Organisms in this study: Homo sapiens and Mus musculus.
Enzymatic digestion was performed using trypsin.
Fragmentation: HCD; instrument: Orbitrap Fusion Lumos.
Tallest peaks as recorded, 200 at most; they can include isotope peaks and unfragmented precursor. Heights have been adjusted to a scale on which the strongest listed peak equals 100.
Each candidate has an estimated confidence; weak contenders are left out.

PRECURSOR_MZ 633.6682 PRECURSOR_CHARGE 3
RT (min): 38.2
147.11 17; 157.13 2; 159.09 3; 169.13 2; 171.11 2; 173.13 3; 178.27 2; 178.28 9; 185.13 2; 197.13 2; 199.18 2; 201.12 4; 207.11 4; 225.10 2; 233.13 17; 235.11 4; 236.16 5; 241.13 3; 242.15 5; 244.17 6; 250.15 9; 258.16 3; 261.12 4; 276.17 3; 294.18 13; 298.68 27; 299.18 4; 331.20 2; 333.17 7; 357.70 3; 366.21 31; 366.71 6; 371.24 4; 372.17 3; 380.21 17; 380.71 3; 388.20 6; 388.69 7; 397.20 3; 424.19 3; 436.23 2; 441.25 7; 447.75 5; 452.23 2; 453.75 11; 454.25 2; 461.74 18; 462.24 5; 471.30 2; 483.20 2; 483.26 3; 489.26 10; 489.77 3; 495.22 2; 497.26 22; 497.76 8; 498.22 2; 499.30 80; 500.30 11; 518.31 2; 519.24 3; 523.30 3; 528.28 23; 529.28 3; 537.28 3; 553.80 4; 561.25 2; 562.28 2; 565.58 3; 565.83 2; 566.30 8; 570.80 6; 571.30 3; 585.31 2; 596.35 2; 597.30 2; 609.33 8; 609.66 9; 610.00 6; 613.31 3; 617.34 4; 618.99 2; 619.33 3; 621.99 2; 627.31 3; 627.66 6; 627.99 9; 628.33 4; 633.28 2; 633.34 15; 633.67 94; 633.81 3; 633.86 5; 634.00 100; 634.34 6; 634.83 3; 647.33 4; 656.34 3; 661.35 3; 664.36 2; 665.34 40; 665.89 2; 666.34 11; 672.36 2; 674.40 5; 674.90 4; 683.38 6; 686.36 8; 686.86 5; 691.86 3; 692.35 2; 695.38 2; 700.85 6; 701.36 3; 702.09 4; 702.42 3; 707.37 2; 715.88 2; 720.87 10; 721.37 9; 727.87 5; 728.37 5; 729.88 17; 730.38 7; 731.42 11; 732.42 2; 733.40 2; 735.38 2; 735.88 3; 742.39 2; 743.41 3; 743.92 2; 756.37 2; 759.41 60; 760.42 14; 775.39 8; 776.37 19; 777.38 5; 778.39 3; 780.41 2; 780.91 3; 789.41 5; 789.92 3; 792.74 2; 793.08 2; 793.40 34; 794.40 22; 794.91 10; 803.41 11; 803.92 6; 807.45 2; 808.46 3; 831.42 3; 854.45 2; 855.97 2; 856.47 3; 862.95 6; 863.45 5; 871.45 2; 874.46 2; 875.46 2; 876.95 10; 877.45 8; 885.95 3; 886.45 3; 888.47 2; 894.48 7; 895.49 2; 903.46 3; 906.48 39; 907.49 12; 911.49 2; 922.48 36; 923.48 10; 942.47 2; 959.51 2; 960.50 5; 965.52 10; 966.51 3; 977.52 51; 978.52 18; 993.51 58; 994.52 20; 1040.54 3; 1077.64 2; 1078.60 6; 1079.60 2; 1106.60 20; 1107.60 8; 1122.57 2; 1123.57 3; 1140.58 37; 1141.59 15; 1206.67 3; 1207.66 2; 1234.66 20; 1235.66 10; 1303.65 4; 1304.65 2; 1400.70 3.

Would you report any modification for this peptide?
No reportable modification.

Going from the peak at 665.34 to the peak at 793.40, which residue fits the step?
The observed gap, 128.06, agrees with the residue mass of glutamine (Q), 128.06.

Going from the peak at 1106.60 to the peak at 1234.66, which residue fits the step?
Observed difference: 128.06. Matching residue: glutamine (Q). Residue mass: 128.06.

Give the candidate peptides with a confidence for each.
TRIQPYYALQHSFFK, confident

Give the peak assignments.
147.11 -> y1, 157.13 -> int(AL-CO), 185.13 -> int(AL), 207.11 -> int(YA-CO), 225.10 -> int(HS), 233.13 -> int(PY-CO), 235.11 -> int(YA), 241.13 -> b2-NH3, 242.15 -> int(IQ), 250.15 -> b4²⁺, 258.16 -> b2, 261.12 -> int(PY), 276.17 -> y2-H2O, 294.18 -> y2, 298.68 -> b5²⁺, 299.18 -> b5²⁺ isotope, 333.17 -> y5²⁺, 371.24 -> b3, 372.17 -> int(HSF), 380.21 -> b6²⁺, 380.71 -> b6²⁺ isotope, 388.20 -> y6-H2O²⁺, 388.69 -> y6-NH3²⁺, 397.20 -> y6²⁺, 424.19 -> int(PYY), 441.25 -> y3, 453.75 -> y7²⁺, 454.25 -> y7²⁺ isotope, 461.74 -> b7²⁺, 462.24 -> b7²⁺ isotope, 471.30 -> a4, 489.26 -> y8²⁺, 489.77 -> y8²⁺ isotope, 495.22 -> int(PYYA), 497.26 -> b8²⁺, 497.76 -> b8²⁺ isotope, 499.30 -> b4, 500.30 -> b4 isotope, 519.24 -> int(HSFF), 528.28 -> y4, 529.28 -> y4 isotope, 553.80 -> b9²⁺, 562.28 -> y9-NH3²⁺, 570.80 -> y9²⁺, 571.30 -> y9²⁺ isotope, 596.35 -> b5, 627.66 -> prec-H2O³⁺, 627.99 -> prec-NH3³⁺, 628.33 -> prec-NH3³⁺ isotope, 633.67 -> prec³⁺, 634.00 -> prec³⁺ isotope, 634.34 -> prec³⁺ 2nd isotope, 647.33 -> y5-H2O, 665.34 -> y5, 666.34 -> y5 isotope, 686.36 -> b11²⁺, 686.86 -> b11²⁺ isotope, 700.85 -> y11²⁺, 701.36 -> y11²⁺ isotope, 720.87 -> b12-H2O²⁺, 721.37 -> b12-H2O²⁺ isotope, 729.88 -> b12²⁺, 730.38 -> b12²⁺ isotope, 731.42 -> a6, 732.42 -> a6 isotope, 742.39 -> b6-NH3, 756.37 -> y12-NH3²⁺, 759.41 -> b6, 760.42 -> b6 isotope, 775.39 -> y6-H2O, 776.37 -> y6-NH3, 777.38 -> y6-NH3 isotope, 793.40 -> y6, 794.40 -> y6 isotope, 803.41 -> b13²⁺, 803.92 -> b13²⁺ isotope, 876.95 -> b14²⁺, 877.45 -> b14²⁺ isotope, 888.47 -> y7-H2O, 894.48 -> a7, 895.49 -> a7 isotope, 906.48 -> y7, 907.49 -> y7 isotope, 922.48 -> b7, 923.48 -> b7 isotope, 959.51 -> y8-H2O, 960.50 -> y8-NH3, 965.52 -> a8, 977.52 -> y8, 978.52 -> y8 isotope, 993.51 -> b8, 994.52 -> b8 isotope, 1078.60 -> a9, 1079.60 -> a9 isotope, 1106.60 -> b9, 1107.60 -> b9 isotope, 1122.57 -> y9-H2O, 1140.58 -> y9, 1141.59 -> y9 isotope, 1206.67 -> a10, 1207.66 -> a10 isotope, 1234.66 -> b10, 1235.66 -> b10 isotope, 1303.65 -> y10, 1304.65 -> y10 isotope, 1400.70 -> y11